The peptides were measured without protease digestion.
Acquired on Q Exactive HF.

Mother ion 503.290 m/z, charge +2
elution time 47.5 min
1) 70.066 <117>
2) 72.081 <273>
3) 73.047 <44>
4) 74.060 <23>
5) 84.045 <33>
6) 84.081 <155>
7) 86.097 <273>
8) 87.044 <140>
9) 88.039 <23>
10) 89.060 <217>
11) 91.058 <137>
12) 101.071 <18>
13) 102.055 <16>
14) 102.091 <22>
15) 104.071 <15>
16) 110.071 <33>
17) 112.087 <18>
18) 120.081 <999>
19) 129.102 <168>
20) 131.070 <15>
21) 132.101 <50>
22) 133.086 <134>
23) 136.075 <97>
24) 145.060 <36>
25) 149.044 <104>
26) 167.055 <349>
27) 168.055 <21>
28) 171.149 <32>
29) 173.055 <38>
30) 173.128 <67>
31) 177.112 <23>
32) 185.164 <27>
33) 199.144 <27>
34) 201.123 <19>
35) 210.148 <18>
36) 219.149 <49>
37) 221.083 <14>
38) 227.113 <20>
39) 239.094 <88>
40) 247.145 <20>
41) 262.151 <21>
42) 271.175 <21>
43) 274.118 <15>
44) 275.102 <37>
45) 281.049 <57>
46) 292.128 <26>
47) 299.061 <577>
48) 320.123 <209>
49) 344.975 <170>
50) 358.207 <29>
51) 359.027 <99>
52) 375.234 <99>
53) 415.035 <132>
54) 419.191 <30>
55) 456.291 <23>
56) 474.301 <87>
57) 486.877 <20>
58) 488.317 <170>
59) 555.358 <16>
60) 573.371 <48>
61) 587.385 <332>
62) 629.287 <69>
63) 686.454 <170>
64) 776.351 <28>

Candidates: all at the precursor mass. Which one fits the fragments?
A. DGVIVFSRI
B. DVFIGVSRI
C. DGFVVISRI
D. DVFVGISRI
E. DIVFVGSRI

Candidate C. b and y ions matched in the spectrum: 3 for A, 3 for B, 8 for C, 3 for D and 2 for E.

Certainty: confident
Peak annotations:
mz,ion
132.101,y1
375.234,y3
488.317,y4
587.385,y5
686.454,y6
173.055,b2
320.123,b3
419.191,b4
271.175,y2-NH3
358.207,y3-NH3
88.039,a1
145.060,a2
292.128,a3
171.149,internal VV-CO
173.128,internal IS-CO
199.144,internal VV
201.123,internal IS
219.149,internal FV-CO
247.145,internal FV
456.291,internal VISR
72.081,imm V
86.097,imm L/I
112.087,imm R-NH3
120.081,imm F